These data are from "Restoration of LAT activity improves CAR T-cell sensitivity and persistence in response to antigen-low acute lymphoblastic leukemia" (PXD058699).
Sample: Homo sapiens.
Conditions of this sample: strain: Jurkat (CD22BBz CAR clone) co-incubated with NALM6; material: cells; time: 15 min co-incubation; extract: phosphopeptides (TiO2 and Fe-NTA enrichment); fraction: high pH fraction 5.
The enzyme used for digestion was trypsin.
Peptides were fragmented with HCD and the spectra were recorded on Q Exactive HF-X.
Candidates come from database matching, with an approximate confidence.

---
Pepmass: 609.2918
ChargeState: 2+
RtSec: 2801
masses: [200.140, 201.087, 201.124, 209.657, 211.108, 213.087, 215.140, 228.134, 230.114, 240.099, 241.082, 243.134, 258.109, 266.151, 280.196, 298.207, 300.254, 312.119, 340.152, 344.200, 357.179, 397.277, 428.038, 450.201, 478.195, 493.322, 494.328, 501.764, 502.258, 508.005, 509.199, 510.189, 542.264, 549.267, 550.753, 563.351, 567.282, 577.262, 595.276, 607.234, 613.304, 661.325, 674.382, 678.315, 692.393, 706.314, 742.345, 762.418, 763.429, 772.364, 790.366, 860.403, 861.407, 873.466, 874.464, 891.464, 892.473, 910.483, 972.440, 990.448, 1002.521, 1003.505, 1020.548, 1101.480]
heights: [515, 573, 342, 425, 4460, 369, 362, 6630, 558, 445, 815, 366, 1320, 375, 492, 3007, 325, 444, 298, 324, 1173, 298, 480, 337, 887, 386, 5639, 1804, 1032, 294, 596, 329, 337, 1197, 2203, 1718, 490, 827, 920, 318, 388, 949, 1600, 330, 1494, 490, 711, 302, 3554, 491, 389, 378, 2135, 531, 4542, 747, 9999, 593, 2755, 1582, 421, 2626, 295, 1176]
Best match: VQEAES[+79.9663]PVFK[+4.0251] [high]
Modifications: phosphorylation on S6 and a SILAC label on K10 | Chemical formula: C51H77[2H]4N12O20P | Precursor error: +1.0 ppm | Share of listed intensity explained: 66% | Cleavages seen: 7 of 9 | Organism: Homo sapiens | Stretches of unproven order: V1-Q2, F9-K10
Fragment annotation:
- 298.207: y2
- 397.277: y3
- 494.328: y4
- 661.325: y5
- 790.366: y6
- 861.407: y7
- 990.448: y8
- 228.134: b2
- 357.179: b3
- 280.196: y2-H2O
- 563.351: y5-H3PO4
- 692.393: y6-H3PO4
- 772.364: y6-H2O
- 763.429: y7-H3PO4
- 892.473: y8-H3PO4
- 972.440: y8-H2O
- 1101.480: y9-NH3
- 550.753: y9-H2O^2+
- 211.108: b2-NH3
- 340.152: b3-NH3
- 200.140: a2
- 201.087: internal-EA
- 230.114: internal-QE-CO
- 240.099: internal-QE-H2O
- 258.109: internal-QE
- 344.200: internal-PVF